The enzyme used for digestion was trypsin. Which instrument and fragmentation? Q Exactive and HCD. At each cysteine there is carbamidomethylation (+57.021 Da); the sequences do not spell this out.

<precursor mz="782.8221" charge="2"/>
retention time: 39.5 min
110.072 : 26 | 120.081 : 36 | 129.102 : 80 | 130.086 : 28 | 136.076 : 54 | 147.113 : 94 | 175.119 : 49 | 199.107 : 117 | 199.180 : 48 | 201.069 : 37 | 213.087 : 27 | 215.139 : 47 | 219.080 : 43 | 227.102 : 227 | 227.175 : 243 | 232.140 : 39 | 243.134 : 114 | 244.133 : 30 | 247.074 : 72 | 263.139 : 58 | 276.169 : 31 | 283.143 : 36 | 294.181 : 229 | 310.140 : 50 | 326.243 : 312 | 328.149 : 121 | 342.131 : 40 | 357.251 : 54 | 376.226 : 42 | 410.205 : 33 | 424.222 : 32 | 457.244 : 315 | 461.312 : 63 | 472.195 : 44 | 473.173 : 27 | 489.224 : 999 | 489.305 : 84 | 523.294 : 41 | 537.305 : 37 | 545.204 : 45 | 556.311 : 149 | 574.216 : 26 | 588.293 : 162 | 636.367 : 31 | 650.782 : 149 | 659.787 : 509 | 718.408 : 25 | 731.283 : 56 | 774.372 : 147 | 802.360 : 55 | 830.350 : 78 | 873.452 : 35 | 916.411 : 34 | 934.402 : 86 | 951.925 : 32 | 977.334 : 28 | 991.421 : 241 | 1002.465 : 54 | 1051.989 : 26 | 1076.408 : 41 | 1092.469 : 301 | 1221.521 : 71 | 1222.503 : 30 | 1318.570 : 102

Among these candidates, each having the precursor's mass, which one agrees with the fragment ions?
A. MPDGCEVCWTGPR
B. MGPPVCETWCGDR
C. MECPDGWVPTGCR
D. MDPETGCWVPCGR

D.

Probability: 99%
Ions assigned:
y1: 175.12
PE-CO internal: 199.11
DP internal: 213.09
a2: 219.08
PE internal: 227.10
y2: 232.14
b2: 247.07
PET-H2O internal: 310.14
PET internal: 328.15
DPE internal: 342.13
y4-NH3: 472.20
b4: 473.17
y4: 489.22
PETGC internal: 545.20
b5: 574.22
y5: 588.29
y11-H2O++: 650.78
y11++: 659.79
PETGCW internal: 731.28
y6: 774.37
y7: 934.40
b8: 977.33
y8: 991.42
b9: 1076.41
y9: 1092.47
y10: 1221.52
y11: 1318.57